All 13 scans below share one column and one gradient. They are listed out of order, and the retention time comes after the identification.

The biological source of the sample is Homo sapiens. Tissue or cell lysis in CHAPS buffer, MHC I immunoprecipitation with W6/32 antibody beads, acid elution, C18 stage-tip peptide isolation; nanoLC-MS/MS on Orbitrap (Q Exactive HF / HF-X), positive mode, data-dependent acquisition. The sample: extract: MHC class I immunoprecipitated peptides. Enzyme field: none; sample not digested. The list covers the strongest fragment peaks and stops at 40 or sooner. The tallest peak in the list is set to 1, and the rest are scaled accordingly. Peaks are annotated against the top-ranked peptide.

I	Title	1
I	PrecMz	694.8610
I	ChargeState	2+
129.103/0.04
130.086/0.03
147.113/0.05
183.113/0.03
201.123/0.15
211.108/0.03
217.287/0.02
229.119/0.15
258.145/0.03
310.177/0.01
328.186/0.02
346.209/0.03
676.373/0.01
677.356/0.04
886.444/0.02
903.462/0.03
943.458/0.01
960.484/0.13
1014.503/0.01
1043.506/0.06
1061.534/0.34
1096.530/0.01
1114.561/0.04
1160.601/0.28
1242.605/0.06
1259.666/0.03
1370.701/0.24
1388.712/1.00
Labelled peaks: y1 (147.113), y3 (346.209), y8 (903.462), y9 (960.484), y10 (1061.534), y11 (1160.601), y12 (1259.666), b2 (229.119), b3 (328.186), b10 (1043.506), b11 (1114.561), b12 (1242.605), y1-H2O (129.103), y1-NH3 (130.086), y2-NH3 (258.145), y8-NH3 (886.444), y9-NH3 (943.458), b2-H2O (211.108), b3-H2O (310.177), b11-H2O (1096.530), a2 (201.123), precursor (1388.712)
Shortlist: {"EVVTGSGRQEAQK": "99%"}
RT: 17.3 min

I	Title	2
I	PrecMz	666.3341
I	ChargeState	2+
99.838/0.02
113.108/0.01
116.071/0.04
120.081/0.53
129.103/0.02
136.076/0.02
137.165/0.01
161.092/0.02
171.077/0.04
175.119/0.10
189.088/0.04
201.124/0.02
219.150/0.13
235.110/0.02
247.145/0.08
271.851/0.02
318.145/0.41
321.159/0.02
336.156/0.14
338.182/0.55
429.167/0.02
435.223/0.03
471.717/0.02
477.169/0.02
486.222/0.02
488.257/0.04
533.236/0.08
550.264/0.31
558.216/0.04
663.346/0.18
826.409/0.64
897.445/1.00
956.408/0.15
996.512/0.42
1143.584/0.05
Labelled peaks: y1 (175.119), y2 (338.182), y4 (550.264), y5 (663.346), y6 (826.409), y7 (897.445), y8 (996.512), y9 (1143.584), b2 (189.088), b3 (336.156), b4 (435.223), y2-NH3 (321.159), y4-NH3 (533.236), b2-H2O (171.077), b3-H2O (318.145), b5-H2O (488.257), a2 (161.092), internal FV-CO (219.150), internal FV (247.145), imm F (120.081), imm Y (136.076)
Shortlist: {"STFVAYLPDYR": "99%"}
RT: 77.9 min

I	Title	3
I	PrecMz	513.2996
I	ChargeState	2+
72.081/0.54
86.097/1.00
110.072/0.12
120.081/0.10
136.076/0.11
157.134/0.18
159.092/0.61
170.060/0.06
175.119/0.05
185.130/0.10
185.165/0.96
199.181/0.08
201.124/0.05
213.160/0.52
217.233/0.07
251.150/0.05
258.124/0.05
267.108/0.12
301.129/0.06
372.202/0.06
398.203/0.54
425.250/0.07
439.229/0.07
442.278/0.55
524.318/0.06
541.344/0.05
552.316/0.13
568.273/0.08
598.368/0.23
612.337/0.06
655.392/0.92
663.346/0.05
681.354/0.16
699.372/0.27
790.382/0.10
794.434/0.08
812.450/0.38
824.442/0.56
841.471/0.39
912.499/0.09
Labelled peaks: y1 (175.119), y4 (442.278), y5 (541.344), y6 (598.368), y7 (655.392), y8 (841.471), y9 (912.499), b2 (185.130), y4-NH3 (425.250), y5-NH3 (524.318), y8-NH3 (824.442), a2 (157.134), internal AW (258.124), internal WGG (301.129), imm V (72.081), imm L/I (86.097), imm W (159.092)
Shortlist: {"LAWGGVPLGR": "99%"}
RT: 74.1 min

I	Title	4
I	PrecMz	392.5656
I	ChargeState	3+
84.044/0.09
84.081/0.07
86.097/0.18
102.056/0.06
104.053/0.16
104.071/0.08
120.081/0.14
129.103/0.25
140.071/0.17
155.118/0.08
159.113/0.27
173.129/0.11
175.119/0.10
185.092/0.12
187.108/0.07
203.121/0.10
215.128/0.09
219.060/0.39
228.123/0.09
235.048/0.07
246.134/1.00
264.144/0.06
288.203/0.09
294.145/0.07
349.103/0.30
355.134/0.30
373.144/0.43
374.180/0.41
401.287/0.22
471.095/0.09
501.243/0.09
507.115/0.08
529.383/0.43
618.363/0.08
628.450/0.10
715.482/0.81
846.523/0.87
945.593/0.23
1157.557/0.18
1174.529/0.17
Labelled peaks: y1 (175.119), y2 (288.203), y3 (401.287), y4 (529.383), y5 (628.450), y6 (715.482), y7 (846.523), y8 (945.593), a1 (102.056), imm E-H2O (84.044), imm K-NH3 (84.081), imm L/I (86.097), imm M (104.053)
Shortlist: {"ETVMSVKIIR": "99%"}
RT: 56.5 min

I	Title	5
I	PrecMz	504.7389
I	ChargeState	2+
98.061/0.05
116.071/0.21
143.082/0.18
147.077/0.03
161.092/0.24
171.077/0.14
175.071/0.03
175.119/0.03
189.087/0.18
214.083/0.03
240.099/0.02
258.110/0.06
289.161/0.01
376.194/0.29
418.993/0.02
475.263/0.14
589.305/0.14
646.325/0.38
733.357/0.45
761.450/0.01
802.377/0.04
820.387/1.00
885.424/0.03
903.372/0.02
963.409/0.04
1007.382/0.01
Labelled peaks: y1 (175.119), y2 (289.161), y3 (376.194), y4 (475.263), y5 (589.305), y6 (646.325), y7 (733.357), y8 (820.387), b2 (189.087), y8-H2O (802.377), b2-H2O (171.077), b3-H2O (258.110), a2 (161.092), internal SS-CO (147.077), internal SS (175.071)
Shortlist: {"STSSGNVSNR": "99%"}
RT: 8.9 min

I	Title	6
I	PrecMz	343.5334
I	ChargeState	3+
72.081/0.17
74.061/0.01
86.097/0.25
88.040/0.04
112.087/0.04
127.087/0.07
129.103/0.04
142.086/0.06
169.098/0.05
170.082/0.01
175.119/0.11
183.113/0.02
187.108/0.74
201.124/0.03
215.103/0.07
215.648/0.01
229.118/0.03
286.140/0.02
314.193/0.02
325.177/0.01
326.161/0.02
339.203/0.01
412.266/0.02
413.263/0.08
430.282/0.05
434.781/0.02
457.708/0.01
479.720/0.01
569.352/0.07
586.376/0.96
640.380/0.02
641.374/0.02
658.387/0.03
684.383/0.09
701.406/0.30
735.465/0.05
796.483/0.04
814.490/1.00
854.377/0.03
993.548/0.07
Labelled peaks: y1 (175.119), y3++ (215.648), y5 (586.376), y6 (701.406), y7 (814.490), b2 (215.103), y2-NH3 (314.193), y3-NH3 (413.263), y5-NH3 (569.352), y6-NH3 (684.383), y7-H2O (796.483), a1 (88.040), a2 (187.108), internal LD-CO (201.124), internal LD (229.118), internal LDG (286.140), internal GVVR (412.266), imm V (72.081), imm L/I (86.097), imm R-NH3 (112.087)
Shortlist: {"DVLDGVVRR": "99%"}
RT: 51.4 min

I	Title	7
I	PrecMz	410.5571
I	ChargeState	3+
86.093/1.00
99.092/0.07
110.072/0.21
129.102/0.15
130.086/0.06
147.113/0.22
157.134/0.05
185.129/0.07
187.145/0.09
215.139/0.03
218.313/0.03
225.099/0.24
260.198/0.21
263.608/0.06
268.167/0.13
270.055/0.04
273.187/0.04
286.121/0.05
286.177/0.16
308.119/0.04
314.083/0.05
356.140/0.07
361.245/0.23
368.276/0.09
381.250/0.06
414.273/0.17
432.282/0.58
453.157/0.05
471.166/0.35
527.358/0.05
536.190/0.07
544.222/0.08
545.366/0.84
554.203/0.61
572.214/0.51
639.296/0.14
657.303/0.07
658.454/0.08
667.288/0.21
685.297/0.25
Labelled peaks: y1 (147.113), y2 (260.198), y3 (361.245), y4 (432.282), y5 (545.366), y5++ (273.187), y6 (658.454), b2 (225.099), b3 (356.140), b4 (471.166), b5 (572.214), b6 (685.297), y1-H2O (129.102), y1-NH3 (130.086), y4-H2O (414.273), y5-H2O (527.358), b4-H2O (453.157), b5-H2O (554.203), b6-H2O (667.288), a5 (544.222), a6 (657.303), internal LA-CO (157.134), internal LA (185.129), internal TL-CO (187.145), internal TL (215.139), internal LAT-H2O (268.167), internal LAT (286.177), imm H (110.072)
Shortlist: {"HSMDTLLATLK": "99%"}
RT: 68.5 min

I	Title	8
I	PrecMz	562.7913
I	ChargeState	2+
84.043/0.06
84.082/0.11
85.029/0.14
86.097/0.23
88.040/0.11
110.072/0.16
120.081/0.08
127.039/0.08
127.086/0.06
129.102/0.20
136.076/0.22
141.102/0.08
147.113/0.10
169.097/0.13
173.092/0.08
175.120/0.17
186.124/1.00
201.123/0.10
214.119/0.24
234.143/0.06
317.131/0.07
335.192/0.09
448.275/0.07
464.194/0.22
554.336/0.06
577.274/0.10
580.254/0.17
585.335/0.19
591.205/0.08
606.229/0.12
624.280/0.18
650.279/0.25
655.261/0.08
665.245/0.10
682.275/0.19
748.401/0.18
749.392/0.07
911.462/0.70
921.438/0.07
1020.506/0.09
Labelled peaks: y1 (147.113), y2 (234.143), y3 (335.192), y4 (448.275), y5 (585.335), y6 (748.401), y7 (911.462), b2 (214.119), y1-H2O (129.102), a2 (186.124), internal YYH (464.194), internal YYHI (577.274), imm K-NH3 (84.082), imm L/I (86.097), imm H (110.072), imm Y (136.076)
Shortlist: {"NVYYHITSK": "99%"}
RT: 37.2 min

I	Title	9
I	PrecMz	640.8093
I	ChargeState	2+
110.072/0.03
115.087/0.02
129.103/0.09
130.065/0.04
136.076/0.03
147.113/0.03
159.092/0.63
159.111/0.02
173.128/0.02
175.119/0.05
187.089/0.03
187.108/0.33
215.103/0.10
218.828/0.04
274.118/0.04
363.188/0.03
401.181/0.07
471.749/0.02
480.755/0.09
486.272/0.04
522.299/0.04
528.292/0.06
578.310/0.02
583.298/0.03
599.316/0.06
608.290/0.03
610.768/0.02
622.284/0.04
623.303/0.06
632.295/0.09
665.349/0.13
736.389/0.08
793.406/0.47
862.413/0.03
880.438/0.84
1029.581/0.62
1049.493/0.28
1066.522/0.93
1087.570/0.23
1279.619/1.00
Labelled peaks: y1 (147.113), y3 (363.188), y5 (578.310), y6 (665.349), y7 (736.389), y8 (793.406), y9 (880.438), y10 (1066.522), y11++ (583.298), b2 (215.103), b3 (401.181), y1-H2O (129.103), y10-NH3 (1049.493), a2 (187.108), precursor-NH3++ (632.295), internal WS (274.118), imm W (159.092)
Shortlist: {"DVWSGASSKSEK": "99%"}
RT: 31.5 min

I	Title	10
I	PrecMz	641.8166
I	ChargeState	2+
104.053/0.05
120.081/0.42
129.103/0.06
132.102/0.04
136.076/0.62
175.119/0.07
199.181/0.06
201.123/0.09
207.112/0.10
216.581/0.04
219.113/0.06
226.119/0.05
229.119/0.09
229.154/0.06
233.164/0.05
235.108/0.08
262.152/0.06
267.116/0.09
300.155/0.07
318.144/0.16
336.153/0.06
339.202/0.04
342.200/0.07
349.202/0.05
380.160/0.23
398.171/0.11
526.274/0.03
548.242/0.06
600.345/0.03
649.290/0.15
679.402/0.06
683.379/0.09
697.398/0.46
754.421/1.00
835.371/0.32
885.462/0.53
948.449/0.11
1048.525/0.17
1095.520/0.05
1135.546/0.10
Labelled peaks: y1 (132.102), y2 (229.154), y5 (600.345), y6 (697.398), y6++ (349.202), y7 (754.421), y8 (885.462), y9 (1048.525), y10 (1135.546), b2 (235.108), b3 (398.171), b3-H2O (380.160), a2 (207.112), imm M (104.053), imm F (120.081), imm Y (136.076)
Shortlist: {"FSYMGPSQRPL": "99%"}
RT: 62.8 min

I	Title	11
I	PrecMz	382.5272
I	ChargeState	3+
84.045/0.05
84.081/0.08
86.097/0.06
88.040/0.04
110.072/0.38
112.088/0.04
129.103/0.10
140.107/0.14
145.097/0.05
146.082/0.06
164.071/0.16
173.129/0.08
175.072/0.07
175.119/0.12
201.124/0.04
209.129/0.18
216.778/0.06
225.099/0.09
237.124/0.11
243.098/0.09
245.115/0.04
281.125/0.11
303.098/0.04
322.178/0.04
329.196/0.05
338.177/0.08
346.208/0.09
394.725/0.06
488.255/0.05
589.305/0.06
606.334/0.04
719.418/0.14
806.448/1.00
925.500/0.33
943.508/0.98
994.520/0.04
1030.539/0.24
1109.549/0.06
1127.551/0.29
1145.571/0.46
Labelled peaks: y1 (175.119), y5 (606.334), y6 (719.418), y7 (806.448), y8 (943.508), y9 (1030.539), y4-NH3 (488.255), y5-NH3 (589.305), y7-H2O++ (394.725), y8-H2O (925.500), a1 (88.040), a2 (175.072), precursor (1145.571), internal SI-CO (173.129), internal SI (201.124), internal SH (225.099), imm L/I (86.097), imm H (110.072), imm R-NH3 (112.088)
Shortlist: {"DSHSITSSRR": "99%"}
RT: 14.3 min

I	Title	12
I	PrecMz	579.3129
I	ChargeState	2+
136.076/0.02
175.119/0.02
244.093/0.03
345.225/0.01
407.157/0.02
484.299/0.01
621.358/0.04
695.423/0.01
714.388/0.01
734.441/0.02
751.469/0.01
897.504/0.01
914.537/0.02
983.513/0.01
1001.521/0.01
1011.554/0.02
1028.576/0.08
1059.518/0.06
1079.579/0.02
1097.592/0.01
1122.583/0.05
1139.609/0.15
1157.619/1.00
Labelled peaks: y1 (175.119), y3 (345.225), y6 (751.469), y7 (914.537), y8 (1028.576), b2 (244.093), b3 (407.157), b8 (983.513), y4-NH3 (484.299), y5-NH3 (621.358), y6-NH3 (734.441), y7-NH3 (897.504), y8-NH3 (1011.554), precursor (1157.619), imm Y (136.076)
Shortlist: {"ENYIHRIGR": "99%"}
RT: 32.0 min

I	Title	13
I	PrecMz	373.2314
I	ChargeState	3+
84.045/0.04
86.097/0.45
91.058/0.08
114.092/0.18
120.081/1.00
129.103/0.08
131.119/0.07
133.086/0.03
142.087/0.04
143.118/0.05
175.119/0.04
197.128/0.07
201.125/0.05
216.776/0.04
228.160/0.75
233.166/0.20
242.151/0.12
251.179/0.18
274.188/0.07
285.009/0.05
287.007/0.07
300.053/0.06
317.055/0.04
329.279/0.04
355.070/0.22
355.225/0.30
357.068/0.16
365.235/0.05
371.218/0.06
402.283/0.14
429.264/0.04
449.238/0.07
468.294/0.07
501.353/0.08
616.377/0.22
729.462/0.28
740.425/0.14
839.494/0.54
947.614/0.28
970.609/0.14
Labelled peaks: y2 (274.188), y3 (402.283), y4 (501.353), y4++ (251.179), y5 (616.377), y6 (729.462), y6++ (365.235), y7++ (429.264), y8 (970.609), a2 (233.166), internal LQ (242.151), imm Q-NH3 (84.045), imm L/I (86.097), imm F (120.081)
Shortlist: {"FLQLDVKRV": "90%"}
RT: 63.1 min